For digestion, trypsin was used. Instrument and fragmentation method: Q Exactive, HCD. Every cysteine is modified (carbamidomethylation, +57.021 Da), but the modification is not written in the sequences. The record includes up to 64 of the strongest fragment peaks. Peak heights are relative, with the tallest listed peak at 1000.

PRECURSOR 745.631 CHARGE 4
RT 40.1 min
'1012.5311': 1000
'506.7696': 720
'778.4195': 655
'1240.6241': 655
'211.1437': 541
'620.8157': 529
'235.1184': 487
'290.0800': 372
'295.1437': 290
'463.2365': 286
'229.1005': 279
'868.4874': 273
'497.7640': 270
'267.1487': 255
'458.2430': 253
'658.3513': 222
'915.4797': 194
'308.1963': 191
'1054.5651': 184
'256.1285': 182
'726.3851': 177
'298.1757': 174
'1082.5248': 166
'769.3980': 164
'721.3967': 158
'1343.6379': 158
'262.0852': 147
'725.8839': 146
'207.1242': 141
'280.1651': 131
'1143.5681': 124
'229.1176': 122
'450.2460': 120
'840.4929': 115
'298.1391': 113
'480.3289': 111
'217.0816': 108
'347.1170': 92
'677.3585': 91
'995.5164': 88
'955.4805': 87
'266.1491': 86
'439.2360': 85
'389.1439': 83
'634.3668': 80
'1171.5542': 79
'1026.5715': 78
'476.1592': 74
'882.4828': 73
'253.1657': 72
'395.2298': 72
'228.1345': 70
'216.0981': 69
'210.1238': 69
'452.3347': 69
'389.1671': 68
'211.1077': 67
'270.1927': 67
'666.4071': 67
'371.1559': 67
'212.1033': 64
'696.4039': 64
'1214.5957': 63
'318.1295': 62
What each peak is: y3 +FQR 450.2460, y5 +AI 634.3668, y6 +S 721.3967, y7 +G 778.4195, y8 +H 915.4797, y8^2+ 458.2430, y9 +P 1012.5311, y9^2+ 506.7696, y10 +M 1143.5681, y11 +P 1240.6241, y11^2+ 620.8157, y12^2+ +L 677.3585, y13^2+ +P 725.8839, y14^2+ +S 769.3980, b4 389.1671, b6 +IR 658.3513, b8 +PI 868.4874, b9 +W 1054.5651, b10 +C 1214.5957, b11 +E 1343.6379, y9-18^2+ 497.7640, b3-18 256.1285, b4-18 371.1559, a8 840.4929, a9 1026.5715, int. PH-28 207.1242, int. PI 211.1437, int. GSA 216.0981, int. TD 217.0816, int. PM 229.1005, int. DI 229.1176, int. PH 235.1184, int. CE-28 262.0852, int. IR 270.1927, int. SPL-18 280.1651, int. CE 290.0800, int. SPL 298.1757, int. PLP 308.1963, int. TTD 318.1295, int. WC 347.1170, int. SPLP 395.2298, int. PLPM 439.2360, int. WCE 476.1592, int. IRPI 480.3289, y13^2+ M+1 726.3851
Shortlist:
* ATTDIRPIWCEVSPLPMPHGSAIFQR: very high
Modifications: only the fixed ones | Molecular formula: C133H207N37O37S2 | Precursor neutral mass: 2978.495 Da | Order taken from the database: A1-D4, I5-R6, P7-I8, A22-I23, F24-R26